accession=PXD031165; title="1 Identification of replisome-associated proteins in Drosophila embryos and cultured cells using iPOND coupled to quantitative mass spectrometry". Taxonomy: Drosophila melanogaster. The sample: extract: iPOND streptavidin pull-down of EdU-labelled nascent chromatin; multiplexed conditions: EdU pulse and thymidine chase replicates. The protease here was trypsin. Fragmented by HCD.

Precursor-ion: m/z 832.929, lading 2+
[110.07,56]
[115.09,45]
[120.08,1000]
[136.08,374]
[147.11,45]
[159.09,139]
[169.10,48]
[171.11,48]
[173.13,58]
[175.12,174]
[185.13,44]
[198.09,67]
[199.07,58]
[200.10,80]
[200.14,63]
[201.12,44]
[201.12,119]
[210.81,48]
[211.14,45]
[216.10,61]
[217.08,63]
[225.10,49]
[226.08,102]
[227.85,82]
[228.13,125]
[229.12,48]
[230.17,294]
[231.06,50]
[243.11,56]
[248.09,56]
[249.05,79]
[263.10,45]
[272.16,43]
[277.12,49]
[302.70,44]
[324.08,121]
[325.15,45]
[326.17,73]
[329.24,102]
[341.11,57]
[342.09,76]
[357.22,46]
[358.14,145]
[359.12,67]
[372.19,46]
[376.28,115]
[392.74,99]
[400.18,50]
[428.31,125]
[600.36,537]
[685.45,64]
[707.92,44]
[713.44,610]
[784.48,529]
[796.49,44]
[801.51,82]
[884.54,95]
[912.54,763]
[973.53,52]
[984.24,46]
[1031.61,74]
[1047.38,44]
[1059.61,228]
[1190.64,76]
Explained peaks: 120.08 [immonium F] | 185.13 [internal LA] | 200.10 [internal AQ] | 200.14 [internal VQ-28] | 201.12 [internal DL-28] | 228.13 [internal VQ] | 229.12 [internal DL] | 230.17 [whole tag] | 231.06 [y2-17] | 243.11 [internal QN] | 248.09 [y2] | 329.24 [b1] | 358.14 [y3-18] | 359.12 [y3-17] | 428.31 [b2] | 600.36 [b4] | 685.45 [a5] | 713.44 [b5] | 784.48 [b6] | 884.54 [a7] | 912.54 [b7] | 1031.61 [a8] | 1059.61 [b8] | 1190.64 [b9]
Possible sequences:
1. (+229.16)-VVGDLAQFMVQND (prob. 0.99)
Mods: a TMT 6/10/11-plex tag on the N-terminus
Monoisotopic mass: 1663.8442 Da
Matched intensity: 65%
Cleavage: one end was not made by the enzyme